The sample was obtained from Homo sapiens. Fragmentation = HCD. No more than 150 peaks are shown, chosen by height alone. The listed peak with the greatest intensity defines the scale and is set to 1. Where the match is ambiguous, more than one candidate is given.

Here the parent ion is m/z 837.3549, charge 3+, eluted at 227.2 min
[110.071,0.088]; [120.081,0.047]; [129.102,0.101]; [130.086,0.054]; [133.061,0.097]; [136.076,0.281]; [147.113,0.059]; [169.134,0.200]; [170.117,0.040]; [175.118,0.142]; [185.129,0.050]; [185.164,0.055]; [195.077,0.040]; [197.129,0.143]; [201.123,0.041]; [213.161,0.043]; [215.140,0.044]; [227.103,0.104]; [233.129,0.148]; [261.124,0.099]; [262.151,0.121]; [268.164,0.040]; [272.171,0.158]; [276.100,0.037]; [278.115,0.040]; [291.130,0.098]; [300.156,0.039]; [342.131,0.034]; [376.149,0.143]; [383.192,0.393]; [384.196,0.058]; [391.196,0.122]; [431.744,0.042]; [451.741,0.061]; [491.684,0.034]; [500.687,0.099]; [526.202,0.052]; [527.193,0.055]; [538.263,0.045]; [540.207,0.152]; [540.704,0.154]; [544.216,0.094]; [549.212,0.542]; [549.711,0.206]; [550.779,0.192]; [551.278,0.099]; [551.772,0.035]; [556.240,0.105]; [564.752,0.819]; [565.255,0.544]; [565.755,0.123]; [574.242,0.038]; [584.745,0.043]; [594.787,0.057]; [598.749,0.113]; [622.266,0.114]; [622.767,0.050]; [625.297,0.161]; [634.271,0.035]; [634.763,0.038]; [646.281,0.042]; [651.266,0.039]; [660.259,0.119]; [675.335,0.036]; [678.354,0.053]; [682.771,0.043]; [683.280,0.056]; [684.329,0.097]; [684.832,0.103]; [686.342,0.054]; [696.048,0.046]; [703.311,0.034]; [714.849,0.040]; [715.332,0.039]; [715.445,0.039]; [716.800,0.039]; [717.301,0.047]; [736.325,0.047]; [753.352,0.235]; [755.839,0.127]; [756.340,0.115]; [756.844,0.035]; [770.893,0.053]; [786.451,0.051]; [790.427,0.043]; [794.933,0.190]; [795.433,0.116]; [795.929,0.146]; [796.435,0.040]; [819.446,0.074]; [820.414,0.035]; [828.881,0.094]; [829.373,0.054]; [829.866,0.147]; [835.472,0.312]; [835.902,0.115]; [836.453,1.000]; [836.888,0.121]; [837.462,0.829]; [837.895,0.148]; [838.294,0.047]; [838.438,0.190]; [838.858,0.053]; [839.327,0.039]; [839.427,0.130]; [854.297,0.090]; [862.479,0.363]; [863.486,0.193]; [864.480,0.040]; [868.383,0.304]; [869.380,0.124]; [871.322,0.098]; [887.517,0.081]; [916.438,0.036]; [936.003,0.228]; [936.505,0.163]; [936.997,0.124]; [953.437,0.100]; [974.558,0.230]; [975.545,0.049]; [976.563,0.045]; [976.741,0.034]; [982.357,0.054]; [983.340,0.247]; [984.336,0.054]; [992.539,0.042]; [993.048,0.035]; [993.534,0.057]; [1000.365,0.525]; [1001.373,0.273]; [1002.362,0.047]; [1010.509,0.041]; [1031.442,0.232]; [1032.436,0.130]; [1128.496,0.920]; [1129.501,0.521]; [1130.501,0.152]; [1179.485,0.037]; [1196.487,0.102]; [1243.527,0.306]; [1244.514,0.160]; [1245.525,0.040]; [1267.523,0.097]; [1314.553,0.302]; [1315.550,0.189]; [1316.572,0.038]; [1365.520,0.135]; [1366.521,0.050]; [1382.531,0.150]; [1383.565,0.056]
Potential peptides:
  QYHDPDDEPVADPYDQSFESR, 99%
PTMs: none
Calculated monoisotopic mass: 2509.0306 Da
Precursor mass error: +4.9 ppm
Intensity explained: 55%
Bond coverage: 15 of 20
Protein's organism: Homo sapiens
Fragment ions: 110.071 (imm H), 120.081 (imm F), 136.076 (imm Y), 169.134 (int(PV-CO)), 175.118 (y1), 197.129 (int(PV)), 227.103 (int(EP)), 261.124 (y4-NH3++), 262.151 (y2), 268.164 (int(PVA)), 342.131 (int(DEP)), 376.149 (int(DPY)), 383.192 (int(PVAD)), 384.196 (int(PVAD) isotope), 391.196 (y3), 491.684 (b8-H2O++), 500.687 (b8++), 526.202 (b4-H2O), 527.193 (b4-NH3), 538.263 (y4), 540.207 (b9-H2O++), 540.704 (b9-NH3++), 544.216 (b4), 549.212 (b9++), 549.711 (b9++ isotope), 556.240 (y9-NH3++), 564.752 (y9++), 565.255 (y9++ isotope), 565.755 (y9++ 2nd isotope), 598.749 (b10++), 622.266 (y10++), 622.767 (y10++ isotope), 625.297 (y5), 634.271 (b11++), 682.771 (b12-H2O++), 736.325 (y6-NH3), 753.352 (y6), 755.839 (y13++), 756.340 (y13++ isotope), 756.844 (y13++ 2nd isotope), 854.297 (b7-NH3), 868.383 (y7), 869.380 (y7 isotope), 871.322 (b7), 982.357 (b8-H2O), 983.340 (b8-NH3), 984.336 (b8-NH3 isotope), 1000.365 (b8), 1001.373 (b8 isotope), 1031.442 (y8), 1032.436 (y8 isotope), 1128.496 (y9), 1129.501 (y9 isotope), 1130.501 (y9 2nd isotope), 1196.487 (b10), 1243.527 (y10), 1267.523 (b11), 1314.553 (y11), 1315.550 (y11 isotope), 1365.520 (b12-NH3), 1366.521 (b12-NH3 isotope)